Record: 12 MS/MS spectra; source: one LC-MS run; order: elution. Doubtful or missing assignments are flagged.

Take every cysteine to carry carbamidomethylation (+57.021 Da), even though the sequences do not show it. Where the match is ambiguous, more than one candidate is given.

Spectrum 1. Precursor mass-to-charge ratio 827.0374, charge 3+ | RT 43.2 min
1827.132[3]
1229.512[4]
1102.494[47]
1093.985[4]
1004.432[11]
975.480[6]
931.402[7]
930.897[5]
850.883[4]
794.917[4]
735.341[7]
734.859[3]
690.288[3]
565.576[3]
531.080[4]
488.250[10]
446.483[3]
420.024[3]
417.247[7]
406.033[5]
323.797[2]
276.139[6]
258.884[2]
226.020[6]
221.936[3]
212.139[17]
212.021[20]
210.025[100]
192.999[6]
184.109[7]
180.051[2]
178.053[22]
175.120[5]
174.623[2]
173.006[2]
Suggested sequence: M(ox)KPVFCGNFEYDARESDLER [90%]
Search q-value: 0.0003
Fragment ions:
y1 175.120
b2-CH4SO 212.139
b2 276.139
y3 417.247
y8(2+) 488.250
y14(2+) 850.883
y8 975.480
y16(2+) 1004.432
y18-NH3(2+) 1093.985
y18(2+) 1102.494

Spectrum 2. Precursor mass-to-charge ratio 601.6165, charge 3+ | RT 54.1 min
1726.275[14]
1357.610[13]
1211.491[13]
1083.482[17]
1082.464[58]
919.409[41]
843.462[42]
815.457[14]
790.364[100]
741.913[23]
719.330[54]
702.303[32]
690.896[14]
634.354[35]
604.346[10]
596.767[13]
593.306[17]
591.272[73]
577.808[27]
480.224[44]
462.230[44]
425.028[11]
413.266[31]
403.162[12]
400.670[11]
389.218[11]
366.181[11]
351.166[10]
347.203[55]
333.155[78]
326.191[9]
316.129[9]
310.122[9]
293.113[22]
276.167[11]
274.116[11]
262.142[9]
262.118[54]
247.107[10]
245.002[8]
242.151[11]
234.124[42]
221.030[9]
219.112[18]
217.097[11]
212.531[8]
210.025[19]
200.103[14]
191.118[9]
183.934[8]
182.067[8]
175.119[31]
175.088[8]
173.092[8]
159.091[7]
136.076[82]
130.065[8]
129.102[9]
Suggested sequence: NFAFIQYEAQEDATR [99%]
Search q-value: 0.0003
Fragment ions:
imm Y 136.076
int. AT 173.092
y1 175.119
int. FA-CO 191.118
int. AQ 200.103
int. FA 219.112
a2 234.124
int. IQ 242.151
b2 262.118
y2 276.167
int. YE 293.113
b3-NH3 316.129
b3 333.155
y3 347.203
y6-H2O(2+) 351.166
int. FAF 366.181
int. FIQ 389.218
y4 462.230
b4 480.224
y5 591.272
b5 593.306
y10-H2O(2+) 596.767
y6-NH3 702.303
y6 719.330
y7 790.364
y8 919.409
y9 1082.464

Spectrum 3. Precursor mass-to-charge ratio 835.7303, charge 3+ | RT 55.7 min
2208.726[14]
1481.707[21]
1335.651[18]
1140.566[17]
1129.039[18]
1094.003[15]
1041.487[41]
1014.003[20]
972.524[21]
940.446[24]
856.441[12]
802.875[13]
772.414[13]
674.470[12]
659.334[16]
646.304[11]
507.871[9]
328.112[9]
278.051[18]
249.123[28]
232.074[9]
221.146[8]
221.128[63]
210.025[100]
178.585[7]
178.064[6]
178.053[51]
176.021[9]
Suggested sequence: TFACSETVKFGHVTFFWNGNR [90%]
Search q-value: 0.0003
Fragment ions:
a2 221.128
b2 249.123
y5 646.304
y7 940.446
y8 1041.487
y19(2+) 1129.039
y9 1140.566
y12 1481.707

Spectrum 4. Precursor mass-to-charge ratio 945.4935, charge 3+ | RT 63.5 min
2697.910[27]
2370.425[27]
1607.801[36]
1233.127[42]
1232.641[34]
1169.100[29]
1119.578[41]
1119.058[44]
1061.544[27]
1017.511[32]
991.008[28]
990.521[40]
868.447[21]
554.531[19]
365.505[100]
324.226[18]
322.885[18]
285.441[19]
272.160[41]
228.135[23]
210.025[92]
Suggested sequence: SAIVQVDAAPFKQWYLSHYGVELGR [90%]
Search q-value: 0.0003
Protein match: Small ribosomal subunit protein eS8z (RPS8A, Q93VG5)
Residues: 100-124
Fragment ions:
b3 272.160
y14(2+) 868.447
y9 1017.511
y18(2+) 1061.544
y19(2+) 1119.058
y13 1607.801

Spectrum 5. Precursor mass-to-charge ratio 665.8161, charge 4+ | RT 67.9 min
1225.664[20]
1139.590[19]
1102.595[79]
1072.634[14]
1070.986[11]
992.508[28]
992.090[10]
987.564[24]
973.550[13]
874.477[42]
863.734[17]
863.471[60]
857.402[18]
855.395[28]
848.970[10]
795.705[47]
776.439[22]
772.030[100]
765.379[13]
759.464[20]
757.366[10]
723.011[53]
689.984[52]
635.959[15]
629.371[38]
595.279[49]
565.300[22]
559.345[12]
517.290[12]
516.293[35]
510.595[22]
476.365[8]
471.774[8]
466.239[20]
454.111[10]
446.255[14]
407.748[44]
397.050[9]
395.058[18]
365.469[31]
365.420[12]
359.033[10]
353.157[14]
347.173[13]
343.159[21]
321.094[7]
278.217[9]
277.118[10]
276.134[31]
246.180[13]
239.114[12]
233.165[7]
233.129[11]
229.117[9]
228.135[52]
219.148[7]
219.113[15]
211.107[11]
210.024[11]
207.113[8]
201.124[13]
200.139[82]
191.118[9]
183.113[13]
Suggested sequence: AGFAFVYMEDERDAEDAIRALDR [90%]
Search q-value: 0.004
Fragment ions:
b3 276.134
b4 347.173
y7(2+) 407.748
y13(3+) 510.595
y10(2+) 565.300
y17(3+) 689.984
y18(3+) 723.011
y13(2+) 765.379
y19(3+) 772.030
y20(3+) 795.705
y22(3+) 863.734
Another precursor seems to contribute: THNLEPYFESFINNLR/3 at m/z 665.33, with b2 239.114, b3 353.157, b4 466.239, b5 595.279, y5 629.371, y6 776.439, b7 855.395, y7 863.471, y9 1139.590

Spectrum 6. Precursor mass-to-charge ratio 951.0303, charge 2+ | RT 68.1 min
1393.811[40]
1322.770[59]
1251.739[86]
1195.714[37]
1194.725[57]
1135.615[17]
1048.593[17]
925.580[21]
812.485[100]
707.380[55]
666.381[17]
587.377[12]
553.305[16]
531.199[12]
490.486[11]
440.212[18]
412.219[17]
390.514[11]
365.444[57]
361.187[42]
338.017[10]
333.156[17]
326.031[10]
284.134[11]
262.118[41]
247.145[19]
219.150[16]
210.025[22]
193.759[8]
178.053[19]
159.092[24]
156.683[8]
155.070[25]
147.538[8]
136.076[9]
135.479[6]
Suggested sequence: VFNFAAGPATLPENVLLK [90%]
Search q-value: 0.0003
Fragment ions:
a2 219.150
b2 247.145
int. FN 262.118
int. NFA 333.156
b3 361.187
int. PENV 440.212
int. PENVL 553.305
int. PENVLL 666.381
y7 812.485
y8 925.580
y11 1194.725
y12 1251.739
y13 1322.770
y14 1393.811

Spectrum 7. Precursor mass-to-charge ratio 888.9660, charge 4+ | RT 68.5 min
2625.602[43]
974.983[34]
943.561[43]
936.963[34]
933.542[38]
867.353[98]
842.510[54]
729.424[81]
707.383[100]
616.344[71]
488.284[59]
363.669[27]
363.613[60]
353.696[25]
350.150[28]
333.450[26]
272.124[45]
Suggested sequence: AAEIFSNKKVSGEVPWFGIEQEYTLLQQNVK [60%]
Fragment ions:
b3 272.124
y4 488.284
y5 616.344
y6 729.424
y7 842.510
y8 943.561

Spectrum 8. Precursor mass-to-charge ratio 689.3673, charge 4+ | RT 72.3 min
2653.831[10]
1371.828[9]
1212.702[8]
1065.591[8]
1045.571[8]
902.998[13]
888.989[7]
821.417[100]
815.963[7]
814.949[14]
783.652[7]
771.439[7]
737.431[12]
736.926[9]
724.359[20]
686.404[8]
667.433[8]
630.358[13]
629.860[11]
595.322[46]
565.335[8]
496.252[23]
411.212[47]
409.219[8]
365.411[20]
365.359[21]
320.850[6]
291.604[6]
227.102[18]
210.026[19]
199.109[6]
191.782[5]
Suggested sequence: KGDVIAYRLIELTSSWTPEVSSFR [90%]
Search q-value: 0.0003
Protein match: Coilin (COIL, Q8RWK8)
Residues: 422-445
Fragment ions:
int. TP 199.109
int. PE 227.102
y3 409.219
y7(2+) 411.212
y4 496.252
b10(2+) 565.335
y5 595.322
b11(2+) 629.860
b11(2+) isotope 630.358
b12(2+) 686.404
y6 724.359
b13(2+) 736.926
b13(2+) isotope 737.431
b14-H2O(2+) 771.439
b15-H2O(2+) 814.949
y7 821.417

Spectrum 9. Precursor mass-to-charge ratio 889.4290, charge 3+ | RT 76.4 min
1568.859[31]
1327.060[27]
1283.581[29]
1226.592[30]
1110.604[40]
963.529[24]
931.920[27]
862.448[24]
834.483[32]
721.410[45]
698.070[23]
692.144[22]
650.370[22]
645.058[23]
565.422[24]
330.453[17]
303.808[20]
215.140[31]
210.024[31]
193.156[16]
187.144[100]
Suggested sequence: TIVDDFKDYADLCFELFGDRVK [90%]
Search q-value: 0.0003
Fragment ions:
a2 187.144
b2 215.140
y6 721.410
y7 834.483
y8 963.529
y9 1110.604
y20(2+) 1226.592
b11 1283.581

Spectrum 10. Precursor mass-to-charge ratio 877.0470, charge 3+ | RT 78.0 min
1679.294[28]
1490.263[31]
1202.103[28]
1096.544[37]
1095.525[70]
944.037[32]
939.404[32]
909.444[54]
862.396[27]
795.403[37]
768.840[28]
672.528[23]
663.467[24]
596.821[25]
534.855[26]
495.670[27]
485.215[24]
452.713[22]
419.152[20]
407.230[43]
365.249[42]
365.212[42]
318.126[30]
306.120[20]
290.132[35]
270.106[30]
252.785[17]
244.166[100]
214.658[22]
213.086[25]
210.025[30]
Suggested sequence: WMFDEEEANGPDIWNTTWYPK [90%]
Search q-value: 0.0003
Protein match: Large ribosomal subunit protein uL13c (RPL13, Q9SYL9)
Residues: 74-94
Fragment ions:
y2 244.166
int. GPD 270.106
a2 290.132
b2 318.126
y3 407.230
y6 795.403
y7 909.444
y8 1095.525

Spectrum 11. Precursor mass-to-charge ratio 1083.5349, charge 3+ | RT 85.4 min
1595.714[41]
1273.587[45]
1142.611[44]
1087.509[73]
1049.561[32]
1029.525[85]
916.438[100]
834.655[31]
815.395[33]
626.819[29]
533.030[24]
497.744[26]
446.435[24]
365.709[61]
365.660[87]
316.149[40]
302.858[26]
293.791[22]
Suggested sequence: SVEISGDGKDVWIFDIDETLLTNIDYYK [90%]
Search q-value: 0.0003
Fragment ions:
b3 316.149
y6 815.395
y7 916.438
y8 1029.525
b11 1087.509
y9 1142.611
b12 1273.587

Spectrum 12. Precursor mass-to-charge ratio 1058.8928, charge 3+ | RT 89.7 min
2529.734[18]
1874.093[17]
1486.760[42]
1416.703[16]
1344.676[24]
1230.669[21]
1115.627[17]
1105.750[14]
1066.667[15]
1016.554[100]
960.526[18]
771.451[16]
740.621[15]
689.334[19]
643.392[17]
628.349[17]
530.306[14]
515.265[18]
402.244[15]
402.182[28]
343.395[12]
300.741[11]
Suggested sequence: LCQLIDEYTQILVVAADNVGSTQLQNIR [75%] / ICQLIDEYTQILVVAADNVGSTQLQNIR [15%]
I/L variants: identical fragment masses.
Fragment ions, taking the likeliest candidate:
b3 402.182
y3 402.244
b4 515.265
y4 530.306
b5 628.349
y5 643.392
y6 771.451
y9 1016.554
y10 1115.627
y12 1344.676
y14 1486.760

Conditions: Source organism: Arabidopsis thaliana. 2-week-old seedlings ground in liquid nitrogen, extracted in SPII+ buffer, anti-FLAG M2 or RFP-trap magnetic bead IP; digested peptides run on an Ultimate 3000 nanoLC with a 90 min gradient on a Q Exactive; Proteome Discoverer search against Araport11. Sample details: strain: Col-0; material: seedlings; time: 2 weeks old. Protein cleavage by trypsin. Which instrument and fragmentation? Q Exactive and HCD.